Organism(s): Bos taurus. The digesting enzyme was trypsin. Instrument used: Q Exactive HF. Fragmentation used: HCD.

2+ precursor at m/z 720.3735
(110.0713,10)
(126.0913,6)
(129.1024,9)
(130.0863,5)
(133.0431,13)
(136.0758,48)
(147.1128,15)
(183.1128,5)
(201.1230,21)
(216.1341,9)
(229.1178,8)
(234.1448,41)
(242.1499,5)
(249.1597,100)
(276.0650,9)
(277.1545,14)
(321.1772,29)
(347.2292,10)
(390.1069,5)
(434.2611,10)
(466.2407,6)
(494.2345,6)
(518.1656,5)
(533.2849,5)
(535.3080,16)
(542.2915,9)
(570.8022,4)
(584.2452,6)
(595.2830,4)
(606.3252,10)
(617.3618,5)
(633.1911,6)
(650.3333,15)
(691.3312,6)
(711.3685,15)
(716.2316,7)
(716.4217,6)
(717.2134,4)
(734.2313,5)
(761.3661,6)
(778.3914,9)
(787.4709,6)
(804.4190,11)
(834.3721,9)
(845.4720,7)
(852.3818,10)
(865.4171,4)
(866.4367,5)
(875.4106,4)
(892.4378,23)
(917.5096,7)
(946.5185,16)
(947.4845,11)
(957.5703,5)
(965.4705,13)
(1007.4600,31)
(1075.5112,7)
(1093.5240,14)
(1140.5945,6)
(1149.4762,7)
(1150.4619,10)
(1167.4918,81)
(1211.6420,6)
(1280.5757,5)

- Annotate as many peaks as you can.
  147.1128 (y1+ +K), 234.1448 (y2+ +S), 347.2292 (y3+ +I), 716.4217 (y6+ +QLQ), 845.4720 (y7+ +E), 946.5185 (y8+ +T), 542.2915 (y9++ +H), 1140.5945 (y10+ +G), 570.8022 (y10++), 1211.6420 (y11+ +A), 606.3252 (y11++), 229.1178 (b2+ +EV), 494.2345 (b5+ +AGH), 595.2830 (b6+ +T), 852.3818 (b8+ +EQ), 965.4705 (b9+ +L), 1093.5240 (b10+ +Q), 129.1024 (y1-H2O+), 130.0863 (y1-NH3+), 216.1341 (y2-H2O+), 533.2849 (y9-H2O++), 834.3721 (b8-H2O+), 1075.5112 (b10-H2O+), 201.1230 (a2+), 466.2407 (a5+), 711.3685 (precursor-H2O++), 110.0713 (immonium H)

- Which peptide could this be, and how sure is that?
  #1 EVAGHTEQLQISK (prob. 0.99)

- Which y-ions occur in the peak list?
  y1, y2, y3, y6, y7, y8, y9, y10 and y11.

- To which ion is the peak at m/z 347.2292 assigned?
  The identity of the m/z 347.2292 peak is y3+: the last 3 residues (ISK), charge 1+.

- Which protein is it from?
  Keratin, type I cytoskeletal 19 (KRT19, P08728), residues 280 to 292.